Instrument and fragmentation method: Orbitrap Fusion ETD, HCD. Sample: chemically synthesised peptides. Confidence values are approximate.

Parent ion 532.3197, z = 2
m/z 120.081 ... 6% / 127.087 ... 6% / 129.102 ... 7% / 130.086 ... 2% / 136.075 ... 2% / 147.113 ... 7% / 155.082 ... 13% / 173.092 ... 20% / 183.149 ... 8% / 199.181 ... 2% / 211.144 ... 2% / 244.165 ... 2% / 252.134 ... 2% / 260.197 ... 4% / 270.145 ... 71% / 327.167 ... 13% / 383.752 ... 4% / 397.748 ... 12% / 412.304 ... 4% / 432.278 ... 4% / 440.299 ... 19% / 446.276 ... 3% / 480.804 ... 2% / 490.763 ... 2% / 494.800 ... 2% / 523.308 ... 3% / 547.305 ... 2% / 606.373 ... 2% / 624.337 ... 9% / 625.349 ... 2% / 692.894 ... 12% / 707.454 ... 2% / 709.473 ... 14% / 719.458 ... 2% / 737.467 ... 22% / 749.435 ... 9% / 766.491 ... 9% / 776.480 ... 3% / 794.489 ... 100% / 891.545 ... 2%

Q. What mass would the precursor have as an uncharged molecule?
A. M = (m/z − 1.00728) × 2 = 1062.625 Da.

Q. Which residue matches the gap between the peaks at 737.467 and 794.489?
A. That is a gap of 57.022, so it matches glycine (G) (residue mass 57.021).

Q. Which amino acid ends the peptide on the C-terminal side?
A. Residue: glycine (G).

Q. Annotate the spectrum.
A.
- 173.092: y(2)
- 270.145: y(3)
- 327.167: y(4)
- 624.337: y(7)
- 440.299: b(4)
- 737.467: b(7)
- 794.489: b(8)
- 397.748: b(8)++
- 891.545: b(9)
- 446.276: b(9)++
- 494.800: b(10)++
- 155.082: y(2)-H2O
- 252.134: y(3)-H2O
- 606.373: b(6)-H2O
- 719.458: b(7)-H2O
- 776.480: b(8)-H2O
- 412.304: a(4)
- 709.473: a(7)
- 766.491: a(8)
- 523.308: precursor-H2O++
- 183.149: internal LP-CO
- 211.144: internal LP
- 625.349: y(7) isotope

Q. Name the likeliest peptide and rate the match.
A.
1. GRLLPSLGPPG - almost certain

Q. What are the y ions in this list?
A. y2, y3, y4 and y7.